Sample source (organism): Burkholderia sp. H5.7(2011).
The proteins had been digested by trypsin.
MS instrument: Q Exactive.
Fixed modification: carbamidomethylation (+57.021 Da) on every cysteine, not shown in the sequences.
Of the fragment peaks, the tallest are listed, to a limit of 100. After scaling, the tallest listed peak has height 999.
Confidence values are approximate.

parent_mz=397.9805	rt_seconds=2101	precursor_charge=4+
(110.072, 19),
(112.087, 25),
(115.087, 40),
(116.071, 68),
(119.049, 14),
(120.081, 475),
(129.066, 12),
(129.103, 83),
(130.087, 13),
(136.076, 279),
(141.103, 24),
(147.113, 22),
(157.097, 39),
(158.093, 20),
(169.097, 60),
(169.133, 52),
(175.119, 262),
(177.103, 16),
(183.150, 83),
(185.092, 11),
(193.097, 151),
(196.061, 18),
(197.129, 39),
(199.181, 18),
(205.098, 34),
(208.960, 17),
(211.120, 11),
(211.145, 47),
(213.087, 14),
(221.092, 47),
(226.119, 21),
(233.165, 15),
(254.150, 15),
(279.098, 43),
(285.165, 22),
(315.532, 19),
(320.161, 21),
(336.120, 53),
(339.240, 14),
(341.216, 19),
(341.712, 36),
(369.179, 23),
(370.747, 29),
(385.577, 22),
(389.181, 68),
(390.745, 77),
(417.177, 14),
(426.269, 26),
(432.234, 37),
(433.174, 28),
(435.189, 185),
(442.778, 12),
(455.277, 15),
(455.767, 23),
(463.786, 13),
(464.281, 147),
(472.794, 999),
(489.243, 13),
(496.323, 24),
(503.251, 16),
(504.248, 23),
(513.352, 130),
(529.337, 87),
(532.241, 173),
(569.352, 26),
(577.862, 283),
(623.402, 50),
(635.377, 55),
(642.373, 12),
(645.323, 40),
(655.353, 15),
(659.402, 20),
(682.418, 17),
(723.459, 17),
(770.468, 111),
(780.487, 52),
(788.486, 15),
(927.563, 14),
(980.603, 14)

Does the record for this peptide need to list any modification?
No.

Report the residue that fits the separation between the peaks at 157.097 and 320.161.
The spacing comes out at 163.064. That corresponds to tyrosine (Y), residue mass 163.063.

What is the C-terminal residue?
That is arginine (R).

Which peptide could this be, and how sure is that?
{"VGYDPLFGARPLKR": "99%"}

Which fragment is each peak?
175.119 = y1, 513.352 = y4, 370.747 = y6^2+, 472.794 = y8^2+, 315.532 = y8^3+, 529.337 = y9^2+, 577.862 = y10^2+, 385.577 = y10^3+, 635.377 = y11^2+, 157.097 = b2, 320.161 = b3, 435.189 = b4, 532.241 = b5, 645.323 = b6, 158.093 = y1-NH3, 496.323 = y4-NH3, 723.459 = y6-NH3, 780.487 = y7-NH3, 390.745 = y7-NH3^2+, 464.281 = y8-NH3^2+, 569.352 = y10-NH3^2+, 417.177 = b4-H2O, 129.103 = a2, 504.248 = a5, 129.066 = int. GA, 177.103 = int. FG-CO, 183.150 = int. PL-CO, 185.092 = int. DP-CO, 193.097 = int. GY-CO, 205.098 = int. FG, 211.145 = int. PL, 213.087 = int. DP, 221.092 = int. GY, 279.098 = int. YD, 285.165 = int. GAR, 336.120 = int. GYD, 339.240 = int. PLK, 432.234 = int. FGAR, 433.174 = int. GYDP, 642.373 = int. PLFGAR, 112.087 = immonium R-NH3, 120.081 = immonium F, 136.076 = immonium Y

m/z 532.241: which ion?
m/z 532.241 represents b5, namely the first 5 residues (VGYDP), charge 1+.

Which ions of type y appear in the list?
y1, y4, y6, y8, y9, y10 and y11.

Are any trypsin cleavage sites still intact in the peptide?
1, after K13.

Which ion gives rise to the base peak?
The peak at m/z 472.794 is y8^2+: the last 8 residues (FGARPLKR), charge 2+.